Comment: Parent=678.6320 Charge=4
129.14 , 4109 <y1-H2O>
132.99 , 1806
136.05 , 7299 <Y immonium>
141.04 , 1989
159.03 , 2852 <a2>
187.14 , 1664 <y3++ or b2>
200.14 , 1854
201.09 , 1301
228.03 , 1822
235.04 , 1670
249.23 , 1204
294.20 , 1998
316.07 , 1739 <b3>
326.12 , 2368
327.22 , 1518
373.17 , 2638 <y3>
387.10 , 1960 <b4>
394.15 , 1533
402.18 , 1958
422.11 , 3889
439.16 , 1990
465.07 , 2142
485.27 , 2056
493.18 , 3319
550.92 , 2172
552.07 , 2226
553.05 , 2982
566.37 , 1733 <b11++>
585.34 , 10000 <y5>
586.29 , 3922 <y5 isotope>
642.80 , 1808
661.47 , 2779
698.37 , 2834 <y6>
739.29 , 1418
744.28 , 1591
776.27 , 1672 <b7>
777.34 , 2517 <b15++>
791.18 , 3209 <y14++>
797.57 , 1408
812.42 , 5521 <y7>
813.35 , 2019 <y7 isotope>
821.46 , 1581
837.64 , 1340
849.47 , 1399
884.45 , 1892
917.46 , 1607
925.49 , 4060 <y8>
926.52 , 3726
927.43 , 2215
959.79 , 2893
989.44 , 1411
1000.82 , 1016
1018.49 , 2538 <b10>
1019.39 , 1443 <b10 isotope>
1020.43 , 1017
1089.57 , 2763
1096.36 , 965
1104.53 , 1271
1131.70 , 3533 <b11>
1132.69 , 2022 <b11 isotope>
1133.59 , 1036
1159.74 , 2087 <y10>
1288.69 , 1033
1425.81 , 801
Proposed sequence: ADEAYLIGKGLPPVQAYLNIPDIIK
ID confidence: 99%
Elemental formula: C127H203N29O36 | Calculated monoisotopic mass: 2710.4946 Da | Precursor mass error: +1.6 ppm | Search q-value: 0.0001 | Taxon: Xenopus laevis | Observed mass: 2710.499 Da | Residues whose order the peaks leave open: A1-E3, Y5-I7, G8-G10, P12-Q15, A16-Y17, P21-D22, I23-K25

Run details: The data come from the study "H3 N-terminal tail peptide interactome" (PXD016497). The sample is from Xenopus laevis. Sample details: material: egg extract; extract: biotinylated H3.3 N-terminal tail peptide pull-down, streptavidin beads. Proteins were subjected to digestion with trypsin. Fragment spectra were generated by HCD and measured on Orbitrap Fusion. Fragment m/z values are accurate only to about 0.5.